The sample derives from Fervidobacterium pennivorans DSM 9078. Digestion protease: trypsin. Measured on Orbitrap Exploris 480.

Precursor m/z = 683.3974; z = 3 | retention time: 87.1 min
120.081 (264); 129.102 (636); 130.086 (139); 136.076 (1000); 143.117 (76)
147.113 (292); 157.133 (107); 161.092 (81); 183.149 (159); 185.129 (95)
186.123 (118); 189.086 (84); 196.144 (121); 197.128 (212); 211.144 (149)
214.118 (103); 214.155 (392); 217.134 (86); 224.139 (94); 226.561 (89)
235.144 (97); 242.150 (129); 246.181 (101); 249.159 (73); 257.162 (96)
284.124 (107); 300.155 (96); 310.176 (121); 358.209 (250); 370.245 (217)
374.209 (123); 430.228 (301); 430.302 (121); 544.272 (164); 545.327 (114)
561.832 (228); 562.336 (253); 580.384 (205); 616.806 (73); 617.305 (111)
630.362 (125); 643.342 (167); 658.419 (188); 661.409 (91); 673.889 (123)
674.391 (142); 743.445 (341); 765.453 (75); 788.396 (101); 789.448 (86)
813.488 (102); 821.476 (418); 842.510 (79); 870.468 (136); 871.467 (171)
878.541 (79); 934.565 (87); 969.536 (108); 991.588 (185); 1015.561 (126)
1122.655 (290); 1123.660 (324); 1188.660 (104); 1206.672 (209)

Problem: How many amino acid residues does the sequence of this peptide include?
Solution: 20 residues in total.

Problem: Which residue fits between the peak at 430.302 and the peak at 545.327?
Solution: The gap amounts to 115.025; the matching residue is aspartate (D) at residue mass 115.027.

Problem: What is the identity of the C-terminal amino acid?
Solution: Lysine [K].

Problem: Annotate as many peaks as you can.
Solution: 147.113 is y1, 246.181 is y2, 430.302 is y4, 545.327 is y5, 658.419 is y6, 821.476 is y7, 934.565 is y8, 991.588 is y9, 1206.672 is y12, 257.162 is b3, 370.245 is b4, 580.384 is b6, 743.445 is b7, 842.510 is b8, 129.102 is y1-18, 130.086 is y1-17, 1188.660 is y12-18, 120.081 is b3-18(2+), 214.118 is int(VGG), 300.155 is int(IDA), 374.209 is int(PIY), 136.076 is imm. Y

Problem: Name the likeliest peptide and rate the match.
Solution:
- AGKIPIYVGGTGLYIDALVK (confidence 99%)

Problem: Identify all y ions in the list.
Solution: y1, y2, y4, y5, y6, y7, y8, y9 and y12.